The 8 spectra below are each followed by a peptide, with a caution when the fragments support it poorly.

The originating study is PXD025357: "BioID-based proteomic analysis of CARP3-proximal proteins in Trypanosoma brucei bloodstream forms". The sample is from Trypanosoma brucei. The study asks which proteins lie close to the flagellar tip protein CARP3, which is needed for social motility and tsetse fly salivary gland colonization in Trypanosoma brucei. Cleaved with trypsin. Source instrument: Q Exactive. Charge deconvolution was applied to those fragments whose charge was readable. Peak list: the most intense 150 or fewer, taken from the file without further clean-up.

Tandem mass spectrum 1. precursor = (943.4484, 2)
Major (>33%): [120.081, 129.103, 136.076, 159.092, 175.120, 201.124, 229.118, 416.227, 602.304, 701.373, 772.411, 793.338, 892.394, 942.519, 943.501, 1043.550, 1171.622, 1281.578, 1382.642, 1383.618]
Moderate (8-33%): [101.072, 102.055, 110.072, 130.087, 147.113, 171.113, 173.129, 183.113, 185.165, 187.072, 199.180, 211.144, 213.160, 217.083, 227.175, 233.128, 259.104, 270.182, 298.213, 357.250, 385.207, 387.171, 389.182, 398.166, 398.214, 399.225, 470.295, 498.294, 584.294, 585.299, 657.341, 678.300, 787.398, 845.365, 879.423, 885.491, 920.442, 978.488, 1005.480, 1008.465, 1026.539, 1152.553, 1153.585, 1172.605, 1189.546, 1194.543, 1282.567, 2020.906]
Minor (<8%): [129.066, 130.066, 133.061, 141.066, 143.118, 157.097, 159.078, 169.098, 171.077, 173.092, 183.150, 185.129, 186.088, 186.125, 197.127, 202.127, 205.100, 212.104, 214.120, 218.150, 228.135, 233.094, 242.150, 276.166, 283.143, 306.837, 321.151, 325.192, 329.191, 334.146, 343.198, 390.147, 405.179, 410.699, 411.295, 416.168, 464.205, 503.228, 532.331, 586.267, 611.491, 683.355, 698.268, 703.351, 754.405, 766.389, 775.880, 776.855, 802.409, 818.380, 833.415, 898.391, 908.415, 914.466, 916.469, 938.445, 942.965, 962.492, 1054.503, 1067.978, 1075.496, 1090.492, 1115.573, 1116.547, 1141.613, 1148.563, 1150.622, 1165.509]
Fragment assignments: 175.12 is y1 +R, 879.42 is y7, 1008.47 is y8 +E, 1194.54 is y9 +W, 1281.58 is y10 +S, 1382.64 is y11 +T, 776.86 is y13++ +AV, 233.09 is b2 +TM, 334.15 is b3 +T, 405.18 is b4 +A, 818.38 is y14-H2O++, 387.17 is b4-H2O, 205.10 is a2, 102.06 is imm E, 159.09 is imm W
Plausible peptides:
  TMTAVTSWEEITETMR (confidence 0.90)

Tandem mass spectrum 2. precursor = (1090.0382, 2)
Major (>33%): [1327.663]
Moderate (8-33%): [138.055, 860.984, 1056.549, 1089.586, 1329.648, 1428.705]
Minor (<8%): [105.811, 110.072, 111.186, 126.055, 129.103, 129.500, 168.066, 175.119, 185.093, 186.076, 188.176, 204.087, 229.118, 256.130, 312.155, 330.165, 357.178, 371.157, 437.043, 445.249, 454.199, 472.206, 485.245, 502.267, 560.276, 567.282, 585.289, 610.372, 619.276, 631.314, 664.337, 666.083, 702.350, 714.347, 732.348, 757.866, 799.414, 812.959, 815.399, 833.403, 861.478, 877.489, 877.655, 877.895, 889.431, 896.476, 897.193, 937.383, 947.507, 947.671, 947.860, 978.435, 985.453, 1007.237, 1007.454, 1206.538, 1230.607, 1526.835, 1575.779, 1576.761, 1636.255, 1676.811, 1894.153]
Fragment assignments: 175.12 is y1 +R, 502.27 is y4 +QQA, 631.31 is y5 +E, 702.35 is y6 +A, 1056.55 is y10, 1230.61 is y12 +SS, 1327.66 is y13 +P, 664.34 is y13++, 1428.71 is y14 +T, 1575.78 is y15 +F, 229.12 is b2 +LD, 330.17 is b3 +T, 1676.81 is b17, 485.25 is y4-NH3, 312.16 is b3-H2O, 585.29 is b6-H2O, 732.35 is b7-H2O, 833.40 is b8-H2O, 185.09 is int(PS), 256.13 is int(SPA)
Plausible peptides:
  LDTTATFTPSSPASVAEQQAR at M+1 (confidence 0.99)

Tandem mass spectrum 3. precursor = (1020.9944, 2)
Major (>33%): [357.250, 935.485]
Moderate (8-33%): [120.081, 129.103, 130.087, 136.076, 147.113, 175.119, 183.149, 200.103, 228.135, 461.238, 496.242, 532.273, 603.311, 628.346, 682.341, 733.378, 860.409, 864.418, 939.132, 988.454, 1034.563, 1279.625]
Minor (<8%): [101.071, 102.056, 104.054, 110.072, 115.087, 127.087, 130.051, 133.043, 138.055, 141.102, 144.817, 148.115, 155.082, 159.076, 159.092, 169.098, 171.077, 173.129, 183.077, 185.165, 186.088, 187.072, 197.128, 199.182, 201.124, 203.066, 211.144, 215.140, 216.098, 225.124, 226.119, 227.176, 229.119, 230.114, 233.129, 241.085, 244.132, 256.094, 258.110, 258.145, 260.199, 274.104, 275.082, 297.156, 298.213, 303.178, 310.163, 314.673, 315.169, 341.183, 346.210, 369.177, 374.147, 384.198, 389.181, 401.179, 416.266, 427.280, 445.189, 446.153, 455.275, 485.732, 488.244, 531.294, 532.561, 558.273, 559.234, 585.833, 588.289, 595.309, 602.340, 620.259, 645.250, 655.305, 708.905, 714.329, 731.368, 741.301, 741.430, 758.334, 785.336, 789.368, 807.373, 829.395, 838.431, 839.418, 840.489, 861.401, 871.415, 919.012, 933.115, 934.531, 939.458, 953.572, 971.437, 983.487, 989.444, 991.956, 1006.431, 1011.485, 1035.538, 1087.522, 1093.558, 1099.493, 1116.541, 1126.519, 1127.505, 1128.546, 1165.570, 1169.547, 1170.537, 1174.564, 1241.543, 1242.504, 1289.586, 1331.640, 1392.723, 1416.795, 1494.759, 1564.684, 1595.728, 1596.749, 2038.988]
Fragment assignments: 147.11 is y1 +K, 496.24 is y4 +YGE, 595.31 is y5 +V, 682.34 is y6 +S, 838.43 is y8 +GV, 935.49 is y9 +P, 1034.56 is y10 +V, 1279.63 is y12 +NM, 1392.72 is y13 +L, 187.07 is b2 +AD, 274.10 is b3 +S, 1006.43 is b9, 129.10 is y1-H2O, 130.09 is y1-NH3, 258.15 is y2-H2O, 315.17 is y3-H2O, 256.09 is b3-H2O, 369.18 is b4-H2O, 159.08 is a2, 1011.49 is p-H2O++, 341.18 is int(PGVS), 603.31 is int(PGVSVY), 102.06 is imm E, 104.05 is imm M, 133.04 is imm C(cam), 136.08 is imm Y, 148.12 is y1 13C
Plausible peptides:
  ADSLC[+57.0215]TLNMVPGVSVYGEK at M+1 (confidence 0.99)

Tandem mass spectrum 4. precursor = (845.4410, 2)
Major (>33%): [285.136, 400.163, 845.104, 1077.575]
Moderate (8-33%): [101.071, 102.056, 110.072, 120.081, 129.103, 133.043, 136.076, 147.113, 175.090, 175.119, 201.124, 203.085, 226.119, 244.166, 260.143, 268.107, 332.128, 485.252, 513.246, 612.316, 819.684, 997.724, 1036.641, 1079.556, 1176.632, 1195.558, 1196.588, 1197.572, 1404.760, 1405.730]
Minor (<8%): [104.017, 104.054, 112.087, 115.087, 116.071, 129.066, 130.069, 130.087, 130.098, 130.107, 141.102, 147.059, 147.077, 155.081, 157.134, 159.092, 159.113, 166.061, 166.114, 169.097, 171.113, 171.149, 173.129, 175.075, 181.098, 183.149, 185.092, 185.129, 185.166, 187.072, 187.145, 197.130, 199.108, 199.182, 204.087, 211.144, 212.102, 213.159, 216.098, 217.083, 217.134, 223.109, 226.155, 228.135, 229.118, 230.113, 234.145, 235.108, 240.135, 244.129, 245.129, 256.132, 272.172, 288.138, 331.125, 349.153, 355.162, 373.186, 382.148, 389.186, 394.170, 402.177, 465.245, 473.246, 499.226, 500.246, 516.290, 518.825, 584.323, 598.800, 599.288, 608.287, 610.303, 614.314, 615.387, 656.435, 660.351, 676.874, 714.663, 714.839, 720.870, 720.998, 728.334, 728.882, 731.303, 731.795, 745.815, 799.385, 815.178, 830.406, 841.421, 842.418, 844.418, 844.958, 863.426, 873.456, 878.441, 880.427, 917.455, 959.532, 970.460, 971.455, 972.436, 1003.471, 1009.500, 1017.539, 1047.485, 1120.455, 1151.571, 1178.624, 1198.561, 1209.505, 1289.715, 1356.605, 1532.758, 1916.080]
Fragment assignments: 175.12 is y1 +R, 1077.58 is y9, 1176.63 is y10 +V, 1289.72 is y11 +I, 1404.76 is y12 +D, 285.14 is b2 +FH, 400.16 is b3 +D, 513.25 is b4 +I, 612.32 is b5 +V, 1009.50 is b9, 382.15 is b3-H2O, 485.25 is a4, 584.32 is a5, 185.17 is int(IV-CO), 197.13 is int(VP), 201.12 is int(DI-CO), 212.10 is int(PN), 213.16 is int(IV), 229.12 is int(DI), 230.11 is int(TQ), 465.25 is int(HDIV), 101.07 is imm Q, 110.07 is imm H, 112.09 is imm R-NH3, 120.08 is imm F, 136.08 is imm Y
Plausible peptides:
  FHDIVPNVSYTQLR at M+1 (confidence 0.80)

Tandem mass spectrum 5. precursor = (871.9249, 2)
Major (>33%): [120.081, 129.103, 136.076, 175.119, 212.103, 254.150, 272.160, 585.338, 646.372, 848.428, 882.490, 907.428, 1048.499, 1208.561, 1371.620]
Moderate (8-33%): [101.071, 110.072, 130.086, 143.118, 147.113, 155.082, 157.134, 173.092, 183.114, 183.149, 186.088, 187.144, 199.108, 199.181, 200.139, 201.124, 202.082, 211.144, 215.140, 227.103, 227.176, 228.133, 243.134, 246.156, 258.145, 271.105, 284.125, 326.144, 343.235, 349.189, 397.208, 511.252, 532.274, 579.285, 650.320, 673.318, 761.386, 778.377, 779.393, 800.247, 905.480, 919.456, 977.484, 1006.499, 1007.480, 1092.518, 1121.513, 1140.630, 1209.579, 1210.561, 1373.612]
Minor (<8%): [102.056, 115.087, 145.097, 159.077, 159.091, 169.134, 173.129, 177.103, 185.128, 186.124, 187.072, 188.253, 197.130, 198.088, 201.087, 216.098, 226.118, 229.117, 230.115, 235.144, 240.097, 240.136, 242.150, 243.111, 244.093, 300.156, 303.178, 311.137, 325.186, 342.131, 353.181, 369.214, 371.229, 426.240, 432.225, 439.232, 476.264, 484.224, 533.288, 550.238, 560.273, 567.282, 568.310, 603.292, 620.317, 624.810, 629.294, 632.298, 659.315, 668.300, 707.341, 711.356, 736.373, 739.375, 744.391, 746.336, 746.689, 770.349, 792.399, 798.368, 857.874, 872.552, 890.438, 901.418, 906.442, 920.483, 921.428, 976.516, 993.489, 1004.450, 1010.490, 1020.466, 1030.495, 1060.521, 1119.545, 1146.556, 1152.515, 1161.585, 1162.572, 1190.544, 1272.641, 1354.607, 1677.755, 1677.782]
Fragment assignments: 175.12 is y1 +R, 246.16 is y2 +A, 432.23 is y4 +GE, 579.29 is y5 +F, 650.32 is y6 +A, 778.38 is y7 +Q, 907.43 is y8 +E, 1006.50 is y9 +V, 1121.51 is y10 +D, 1208.56 is y11 +S, 1371.62 is y12 +Y, 201.12 is b2 +LS, 272.16 is b3 +A, 371.23 is b4 +V, 1092.52 is b10, 1190.54 is y11-H2O, 1354.61 is y12-NH3, 183.11 is b2-H2O, 254.15 is b3-H2O, 173.13 is a2, 343.24 is a4, 240.14 is int(SAV-H2O), 258.15 is int(SAV), 101.07 is imm Q, 102.06 is imm E, 120.08 is imm F, 136.08 is imm Y
Plausible peptides:
  LSAVYSDVEQAFGEAR at M+1 (confidence 0.99)

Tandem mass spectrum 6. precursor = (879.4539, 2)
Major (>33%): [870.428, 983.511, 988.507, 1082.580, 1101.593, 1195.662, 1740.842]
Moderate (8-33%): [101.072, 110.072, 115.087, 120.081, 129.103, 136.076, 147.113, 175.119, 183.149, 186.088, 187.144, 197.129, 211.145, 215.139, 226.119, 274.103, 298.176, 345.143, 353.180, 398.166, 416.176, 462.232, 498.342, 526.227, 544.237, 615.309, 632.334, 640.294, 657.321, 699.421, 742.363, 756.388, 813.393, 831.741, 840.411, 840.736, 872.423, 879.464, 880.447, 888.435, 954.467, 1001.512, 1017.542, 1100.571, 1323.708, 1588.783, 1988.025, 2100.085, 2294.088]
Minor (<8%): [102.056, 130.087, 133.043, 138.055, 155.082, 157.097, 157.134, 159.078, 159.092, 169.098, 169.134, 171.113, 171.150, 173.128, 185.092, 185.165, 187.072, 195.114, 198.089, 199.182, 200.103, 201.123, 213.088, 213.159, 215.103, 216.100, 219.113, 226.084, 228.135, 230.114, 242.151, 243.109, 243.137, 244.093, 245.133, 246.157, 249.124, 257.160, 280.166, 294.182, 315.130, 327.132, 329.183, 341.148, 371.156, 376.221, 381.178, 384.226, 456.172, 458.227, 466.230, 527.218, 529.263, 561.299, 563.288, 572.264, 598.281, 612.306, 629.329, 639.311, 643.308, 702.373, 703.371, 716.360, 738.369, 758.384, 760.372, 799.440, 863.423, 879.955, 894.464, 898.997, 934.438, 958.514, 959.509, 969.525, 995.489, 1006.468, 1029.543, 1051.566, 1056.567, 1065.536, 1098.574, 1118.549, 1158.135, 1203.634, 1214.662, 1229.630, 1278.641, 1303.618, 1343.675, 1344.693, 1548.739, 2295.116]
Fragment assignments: 175.12 is y1 +R, 246.16 is y2 +A, 462.23 is y4 +SE, 561.30 is y5 +V, 632.33 is y6 +A, 988.51 is y9 +NEL, 1101.59 is y10 +I, 215.10 is b2 +VN[+0.9840], 529.26 is b5 +SLN, 657.32 is b6 +Q, 615.31 is y6-NH3, 639.31 is b6-H2O, 640.29 is b6-NH3, 995.49 is b9-H2O, 629.33 is a6, 101.07 is imm Q, 102.06 is imm E
Plausible peptides:
  VN[+0.9840]SLNQINELAVSEAR (confidence 0.95)

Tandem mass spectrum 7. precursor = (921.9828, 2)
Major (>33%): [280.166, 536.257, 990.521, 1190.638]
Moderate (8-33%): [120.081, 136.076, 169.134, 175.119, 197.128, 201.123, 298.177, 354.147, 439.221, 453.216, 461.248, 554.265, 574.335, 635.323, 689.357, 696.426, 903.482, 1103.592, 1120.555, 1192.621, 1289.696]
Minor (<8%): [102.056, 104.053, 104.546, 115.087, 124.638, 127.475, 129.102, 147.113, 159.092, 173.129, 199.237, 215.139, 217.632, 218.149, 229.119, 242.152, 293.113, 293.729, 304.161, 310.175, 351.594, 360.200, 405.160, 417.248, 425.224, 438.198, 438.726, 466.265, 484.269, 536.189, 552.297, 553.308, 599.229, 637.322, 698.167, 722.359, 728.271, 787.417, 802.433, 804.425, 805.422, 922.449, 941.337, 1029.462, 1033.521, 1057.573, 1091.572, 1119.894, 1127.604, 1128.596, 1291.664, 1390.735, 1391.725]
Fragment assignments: 175.12 is y1 +R, 360.20 is y3 +AN, 461.25 is y4 +T, 574.34 is y5 +L, 689.36 is y6 +D, 802.43 is y7 +L, 903.48 is y8 +T, 990.52 is y9 +S, 1103.59 is y10 +L, 552.30 is y10++, 1190.64 is y11 +S, 1289.70 is y12 +V, 1390.74 is y13 +T, 354.15 is b3 +C[+39.9949]IP, 453.22 is b4 +V, 554.27 is b5 +T, 536.26 is b5-H2O, 635.32 is b6-H2O, 722.36 is b7-H2O, 425.22 is a4, 169.13 is int(PV-CO), 173.13 is int(VT-CO), 197.13 is int(PV), 201.12 is int(VT), 215.14 is int(TL), 229.12 is int(LD), 280.17 is int(PVT-H2O), 298.18 is int(PVT)
Plausible peptides:
  C[+39.9949]IPVTVSLSTLDLTANR (confidence 0.70)

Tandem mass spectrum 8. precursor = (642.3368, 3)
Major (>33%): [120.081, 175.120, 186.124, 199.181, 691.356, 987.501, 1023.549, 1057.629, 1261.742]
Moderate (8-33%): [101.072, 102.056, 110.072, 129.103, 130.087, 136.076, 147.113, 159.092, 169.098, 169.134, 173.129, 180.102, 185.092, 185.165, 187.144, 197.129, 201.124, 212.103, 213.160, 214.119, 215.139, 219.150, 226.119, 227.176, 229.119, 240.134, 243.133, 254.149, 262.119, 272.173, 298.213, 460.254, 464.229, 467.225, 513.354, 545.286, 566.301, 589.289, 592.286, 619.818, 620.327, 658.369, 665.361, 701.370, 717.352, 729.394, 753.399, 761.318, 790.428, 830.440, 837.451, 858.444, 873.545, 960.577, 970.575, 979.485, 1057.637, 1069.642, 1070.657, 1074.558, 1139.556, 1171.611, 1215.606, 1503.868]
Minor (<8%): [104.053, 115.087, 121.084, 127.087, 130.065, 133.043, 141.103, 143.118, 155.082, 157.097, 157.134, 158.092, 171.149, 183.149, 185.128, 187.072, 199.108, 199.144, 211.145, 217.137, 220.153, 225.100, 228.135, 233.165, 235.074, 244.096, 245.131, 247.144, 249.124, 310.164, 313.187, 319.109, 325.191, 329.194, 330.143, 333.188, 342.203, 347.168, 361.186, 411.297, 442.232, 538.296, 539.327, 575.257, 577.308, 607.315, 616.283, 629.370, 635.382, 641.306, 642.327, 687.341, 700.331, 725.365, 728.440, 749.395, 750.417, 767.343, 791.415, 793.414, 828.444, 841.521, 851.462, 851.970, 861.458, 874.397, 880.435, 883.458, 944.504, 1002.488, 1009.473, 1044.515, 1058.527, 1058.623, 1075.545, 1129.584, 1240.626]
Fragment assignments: 175.12 is y1 +R, 347.17 is y3 +GD, 460.25 is y4 +L, 589.29 is y5 +E, 717.35 is y6 +Q, 830.44 is y7 +L, 1129.58 is y10 +GEL, 225.10 is b2 +SH, 467.23 is b4 +EL, 566.30 is b5 +V, 665.36 is b6 +V, 333.19 is b6++, 793.41 is b7 +Q, 979.49 is b9 +GE, 158.09 is y1-NH3, 330.14 is y3-NH3, 700.33 is y6-NH3, 1240.63 is y11-NH3, 1074.56 is b10-H2O, 1075.55 is b10-NH3, 538.30 is a5, 101.07 is imm Q, 102.06 is imm E, 110.07 is imm H
Plausible peptides:
  SHELVVQGELLQELGDR at M+3 (confidence 0.90)